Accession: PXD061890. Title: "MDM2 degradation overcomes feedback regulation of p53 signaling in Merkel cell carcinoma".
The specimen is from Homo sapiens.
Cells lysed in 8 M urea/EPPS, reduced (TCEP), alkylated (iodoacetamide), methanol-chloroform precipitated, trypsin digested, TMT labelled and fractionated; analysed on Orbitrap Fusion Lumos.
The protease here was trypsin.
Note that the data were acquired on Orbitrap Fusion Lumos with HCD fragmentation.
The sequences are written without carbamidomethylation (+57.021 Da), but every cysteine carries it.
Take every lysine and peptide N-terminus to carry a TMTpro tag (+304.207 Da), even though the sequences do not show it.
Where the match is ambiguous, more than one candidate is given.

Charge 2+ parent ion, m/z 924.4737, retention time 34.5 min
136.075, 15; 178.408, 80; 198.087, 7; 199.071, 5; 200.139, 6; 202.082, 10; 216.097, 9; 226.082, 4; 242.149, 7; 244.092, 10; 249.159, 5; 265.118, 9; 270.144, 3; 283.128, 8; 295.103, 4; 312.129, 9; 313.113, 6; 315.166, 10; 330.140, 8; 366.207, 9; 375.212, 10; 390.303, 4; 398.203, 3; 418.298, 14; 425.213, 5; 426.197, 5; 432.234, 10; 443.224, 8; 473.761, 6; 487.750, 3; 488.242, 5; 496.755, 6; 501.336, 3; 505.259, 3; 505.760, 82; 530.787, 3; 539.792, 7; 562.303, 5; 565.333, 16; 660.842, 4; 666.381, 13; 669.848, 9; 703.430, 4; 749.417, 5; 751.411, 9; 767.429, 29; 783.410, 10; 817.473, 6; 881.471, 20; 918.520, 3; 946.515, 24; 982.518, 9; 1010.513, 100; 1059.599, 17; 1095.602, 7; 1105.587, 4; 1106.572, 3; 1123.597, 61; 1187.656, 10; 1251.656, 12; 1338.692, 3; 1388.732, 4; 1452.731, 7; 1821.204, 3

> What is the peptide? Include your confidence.
LM(ox)TTNEIQSNIYT
Confidence: 99%
Could also be: -

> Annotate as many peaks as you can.
283.128 (y2), 418.298 (b1), 565.333 (b2), 666.381 (b3), 767.429 (b4), 881.471 (b5), 1010.513 (b6), 1123.597 (b7), 1251.656 (b8), 1338.692 (b9), 1452.731 (b10), 265.118 (y2-H2O), 501.336 (b2-CH4SO), 703.430 (b4-CH4SO), 749.417 (b4-H2O), 817.473 (b5-CH4SO), 946.515 (b6-CH4SO), 1059.599 (b7-CH4SO), 1105.587 (b7-H2O), 1106.572 (b7-NH3), 1187.656 (b8-CH4SO), 1388.732 (b10-CH4SO), 390.303 (a1), 982.518 (a6), 1095.602 (a7), 198.087 (int TN-H2O), 202.082 (int SN), 216.097 (int TN), 226.082 (int NE-H2O), 242.149 (int IQ), 244.092 (int NE), 312.129 (int QSN-H2O), 315.166 (int SNI), 330.140 (int QSN), 443.224 (int IQSN), 136.075 (Y immonium)